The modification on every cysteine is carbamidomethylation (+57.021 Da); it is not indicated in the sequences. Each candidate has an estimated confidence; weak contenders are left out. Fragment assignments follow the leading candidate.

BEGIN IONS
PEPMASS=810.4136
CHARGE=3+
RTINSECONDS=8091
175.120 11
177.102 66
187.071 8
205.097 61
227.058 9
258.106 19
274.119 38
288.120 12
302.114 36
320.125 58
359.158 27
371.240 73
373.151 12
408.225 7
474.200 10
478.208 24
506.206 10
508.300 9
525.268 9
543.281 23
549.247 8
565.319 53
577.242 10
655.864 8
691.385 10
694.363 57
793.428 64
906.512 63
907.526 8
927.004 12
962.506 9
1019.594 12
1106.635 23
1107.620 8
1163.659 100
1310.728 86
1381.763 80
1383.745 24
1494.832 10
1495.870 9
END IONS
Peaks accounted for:
| m/z | ion |
|---|---|
| 175.120 | y1 +R |
| 371.240 | y3 +PV |
| 508.300 | y4 +H |
| 565.319 | y5 +G |
| 694.363 | y6 +E |
| 793.428 | y7 +V |
| 906.512 | y8 +L |
| 1019.594 | y9 +L |
| 1106.635 | y10 +S |
| 1163.659 | y11 +G |
| 1310.728 | y12 +F |
| 655.864 | y12 2+ |
| 1381.763 | y13 +A |
| 691.385 | y13 2+ |
| 1494.832 | y14 +L |
| 927.004 | y18 2+ |
| 962.506 | y19 2+ +A |
| 205.097 | b2 +GF |
| 320.125 | b3 +D |
| 506.206 | b4 +W |
| 577.242 | b5 +A |
| 302.114 | b3-H2O |
| 177.102 | a2 |
| 478.208 | a4 |
| 549.247 | a5 |
| 187.071 | internal GE |
| 288.120 | internal TGE |
| 359.158 | internal ATGE |
| 373.151 | internal DWA |
| 474.200 | internal DWAT |
Putative peptide: GFDWATGEALAFGSLLVEGHPVR [confident]
Mods: none
Chemical formula: C112H165N29O32
Calculated mass: 2428.2175 Da
Share of listed intensity explained: 87%
Backbone bonds with an ion: 17 of 22
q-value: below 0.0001
From protein: 2-oxoglutarate dehydrogenase E1 component (Pden_0555, A1AZH3)
Position in protein: 632-654
Precursor neutral mass: 2428.219 Da

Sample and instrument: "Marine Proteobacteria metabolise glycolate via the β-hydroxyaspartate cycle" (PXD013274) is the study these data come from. The sample comes from Paracoccus denitrificans PD1222. Conditions of this sample: strain: PD1222; material: cells; time: mid-exponential phase; extract: SDS lysate, tryptic peptides (SP3). Proteins were digested with trypsin. MS/MS acquired on Q Exactive.